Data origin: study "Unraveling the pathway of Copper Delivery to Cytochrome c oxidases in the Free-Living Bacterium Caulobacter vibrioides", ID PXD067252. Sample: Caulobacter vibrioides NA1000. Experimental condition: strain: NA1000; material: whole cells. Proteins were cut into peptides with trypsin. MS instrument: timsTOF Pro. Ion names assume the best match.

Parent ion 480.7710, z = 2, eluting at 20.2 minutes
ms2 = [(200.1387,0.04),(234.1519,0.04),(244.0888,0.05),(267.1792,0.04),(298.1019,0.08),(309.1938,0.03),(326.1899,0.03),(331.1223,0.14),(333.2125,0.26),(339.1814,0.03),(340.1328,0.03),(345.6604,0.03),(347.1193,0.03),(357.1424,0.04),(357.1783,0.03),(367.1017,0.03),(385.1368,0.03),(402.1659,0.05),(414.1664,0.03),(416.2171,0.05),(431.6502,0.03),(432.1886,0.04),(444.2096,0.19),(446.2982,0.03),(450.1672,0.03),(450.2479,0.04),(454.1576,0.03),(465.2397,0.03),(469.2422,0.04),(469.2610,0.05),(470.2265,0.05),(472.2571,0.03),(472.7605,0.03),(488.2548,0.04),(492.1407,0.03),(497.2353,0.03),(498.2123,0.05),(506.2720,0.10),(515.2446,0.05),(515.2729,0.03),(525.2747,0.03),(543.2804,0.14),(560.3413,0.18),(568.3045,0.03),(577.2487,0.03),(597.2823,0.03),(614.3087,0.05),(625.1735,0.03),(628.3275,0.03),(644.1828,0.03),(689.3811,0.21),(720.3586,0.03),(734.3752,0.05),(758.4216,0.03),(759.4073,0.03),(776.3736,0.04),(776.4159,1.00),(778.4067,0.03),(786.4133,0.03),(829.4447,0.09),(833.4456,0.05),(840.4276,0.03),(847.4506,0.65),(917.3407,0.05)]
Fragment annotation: {"y3": 333.2125, "y4": 446.2982, "y5": 560.3413, "y6": 689.3811, "y7": 776.4159, "y8": 847.4506, "b5": 515.2446, "b6": 628.3275, "y8-H2O": 829.4447, "b5-H2O": 497.2353, "precursor-NH3^2": 472.2571, "internal SEN": 331.1223, "internal ENI": 357.1783, "internal SENI": 444.2096, "precursor-NH3^2 isotope": 472.7605}
Suggested sequence: IASENIVSK
ID confidence: firm, 99%
Mods: none; Monoisotopic mass: 959.5288 Da; Error: -1.4 ppm; Explained intensity: 60%; Backbone bonds with an ion: 6 of 8; Source protein: Serine hydroxymethyltransferase (glyA, Q9A8J6); Order not fixed by the main ion series: V7-K9